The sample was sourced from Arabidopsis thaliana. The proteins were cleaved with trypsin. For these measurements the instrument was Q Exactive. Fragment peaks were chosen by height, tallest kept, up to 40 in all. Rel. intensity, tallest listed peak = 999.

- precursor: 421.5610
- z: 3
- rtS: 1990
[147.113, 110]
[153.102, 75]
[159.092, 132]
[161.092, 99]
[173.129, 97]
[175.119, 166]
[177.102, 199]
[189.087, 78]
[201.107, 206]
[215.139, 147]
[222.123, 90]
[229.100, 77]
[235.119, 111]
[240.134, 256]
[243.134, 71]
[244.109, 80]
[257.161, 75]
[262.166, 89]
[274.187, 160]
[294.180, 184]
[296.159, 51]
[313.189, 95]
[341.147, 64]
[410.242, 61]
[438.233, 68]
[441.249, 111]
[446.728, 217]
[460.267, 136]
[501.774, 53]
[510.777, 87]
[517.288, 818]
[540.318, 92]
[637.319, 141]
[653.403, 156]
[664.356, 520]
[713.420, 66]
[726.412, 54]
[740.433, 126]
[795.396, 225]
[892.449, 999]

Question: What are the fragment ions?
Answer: 175.119 is y1; 274.187 is y2; 460.267 is y3; 517.288 is y4; 664.356 is y5; 795.396 is y6; 892.449 is y7; 446.728 is y7^2; 510.777 is y8^2; 243.134 is b2; 257.161 is y2-NH3; 222.123 is y3-NH3^2; 215.139 is a2; 201.107 is int(PM-CO); 229.100 is int(PM); 244.109 is int(GW); 159.092 is imm W

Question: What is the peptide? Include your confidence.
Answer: LEKPMFGWVR
Probability: 99%

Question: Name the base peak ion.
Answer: The ion at m/z 892.449 is y7, corresponding to the last 7 residues (PMFGWVR), charge 1+.

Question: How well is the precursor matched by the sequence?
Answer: From the calculated m/z, 421.5620, an error of -2.4 ppm follows.